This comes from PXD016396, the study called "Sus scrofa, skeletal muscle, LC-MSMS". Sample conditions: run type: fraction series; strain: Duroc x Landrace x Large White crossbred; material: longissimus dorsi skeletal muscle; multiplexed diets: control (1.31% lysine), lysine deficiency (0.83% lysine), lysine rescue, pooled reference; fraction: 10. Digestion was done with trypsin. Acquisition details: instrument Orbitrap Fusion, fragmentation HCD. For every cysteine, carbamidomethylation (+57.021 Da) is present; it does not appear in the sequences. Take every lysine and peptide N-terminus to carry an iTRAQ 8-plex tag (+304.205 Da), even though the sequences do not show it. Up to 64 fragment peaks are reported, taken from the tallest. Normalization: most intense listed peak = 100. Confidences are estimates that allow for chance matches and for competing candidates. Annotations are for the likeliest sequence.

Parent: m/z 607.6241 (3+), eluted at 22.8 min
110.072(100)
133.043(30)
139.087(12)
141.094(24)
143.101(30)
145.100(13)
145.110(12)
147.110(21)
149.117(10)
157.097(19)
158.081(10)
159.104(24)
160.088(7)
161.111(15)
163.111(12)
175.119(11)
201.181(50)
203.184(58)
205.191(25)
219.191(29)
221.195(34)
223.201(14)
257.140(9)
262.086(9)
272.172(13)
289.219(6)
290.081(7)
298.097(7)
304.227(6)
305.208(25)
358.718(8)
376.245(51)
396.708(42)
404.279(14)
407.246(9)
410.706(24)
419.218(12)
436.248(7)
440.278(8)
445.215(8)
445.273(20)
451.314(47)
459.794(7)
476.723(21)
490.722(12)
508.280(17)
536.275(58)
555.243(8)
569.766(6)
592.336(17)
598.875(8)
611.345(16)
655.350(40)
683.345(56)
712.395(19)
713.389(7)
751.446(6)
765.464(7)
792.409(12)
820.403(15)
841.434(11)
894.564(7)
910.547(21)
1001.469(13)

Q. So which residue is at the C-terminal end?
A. The residue is lysine (K).

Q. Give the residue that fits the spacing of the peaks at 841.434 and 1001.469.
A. The spacing comes out at 160.035. That corresponds to cysteine (C) with carbamidomethylation, residue mass 160.031.

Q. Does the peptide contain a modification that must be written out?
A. No, there is none to report.

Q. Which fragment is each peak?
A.
- immonium H, 110.072
- immonium C(cam), 133.043
- b1, 376.245
- b4^2+, 410.706
- y1, 451.314
- b5^2+, 490.722
- a2, 508.280
- b2, 536.275
- b6^2+, 555.243
- y6^2+, 569.766
- y2, 611.345
- a3, 655.350
- b3, 683.345
- y3, 712.395
- a4, 792.409
- b4, 820.403
- y4, 841.434
- y5, 1001.469

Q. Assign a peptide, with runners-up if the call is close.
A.
- ACFHCETCK	almost certain, 99%